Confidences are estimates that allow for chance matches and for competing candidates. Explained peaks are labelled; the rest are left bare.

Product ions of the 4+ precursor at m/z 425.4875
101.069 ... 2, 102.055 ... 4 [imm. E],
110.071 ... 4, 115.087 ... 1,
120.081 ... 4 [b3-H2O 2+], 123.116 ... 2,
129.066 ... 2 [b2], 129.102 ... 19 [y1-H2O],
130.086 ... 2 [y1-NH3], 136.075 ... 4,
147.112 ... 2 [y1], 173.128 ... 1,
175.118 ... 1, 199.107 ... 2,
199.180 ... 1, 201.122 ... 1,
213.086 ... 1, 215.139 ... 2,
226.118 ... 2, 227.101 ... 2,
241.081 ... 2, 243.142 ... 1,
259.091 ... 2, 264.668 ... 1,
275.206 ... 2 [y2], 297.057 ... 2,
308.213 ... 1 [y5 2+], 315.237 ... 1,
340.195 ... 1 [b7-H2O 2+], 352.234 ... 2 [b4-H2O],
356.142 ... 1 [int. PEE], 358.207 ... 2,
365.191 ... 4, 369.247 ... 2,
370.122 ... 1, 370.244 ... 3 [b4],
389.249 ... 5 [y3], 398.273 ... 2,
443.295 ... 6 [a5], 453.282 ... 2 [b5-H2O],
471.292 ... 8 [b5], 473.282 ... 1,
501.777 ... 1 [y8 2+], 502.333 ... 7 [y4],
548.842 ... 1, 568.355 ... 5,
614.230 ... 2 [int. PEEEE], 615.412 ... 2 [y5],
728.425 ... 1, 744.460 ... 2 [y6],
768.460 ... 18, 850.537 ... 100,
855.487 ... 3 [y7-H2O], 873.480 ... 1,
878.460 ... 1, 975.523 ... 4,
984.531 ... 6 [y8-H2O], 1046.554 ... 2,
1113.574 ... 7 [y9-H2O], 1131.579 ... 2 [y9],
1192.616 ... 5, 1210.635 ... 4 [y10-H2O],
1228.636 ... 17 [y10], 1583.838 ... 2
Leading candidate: GAKLTPEEEEILNKK 99%
Formula: C74H127N19O26
Calculated mass: 1697.9200 Da
Error: +0.5 ppm
Matched intensity: 39%
Backbone bonds with an ion: 11 of 14
Source protein: Small ribosomal subunit protein eS8 (Rps8, P62242)
Protein positions: 126-140
Species: Mus musculus

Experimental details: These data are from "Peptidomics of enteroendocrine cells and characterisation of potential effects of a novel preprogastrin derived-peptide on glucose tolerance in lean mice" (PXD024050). The sample was taken from Mus musculus. Peptides analyzed as is, no protease digest. Measured on Q Exactive.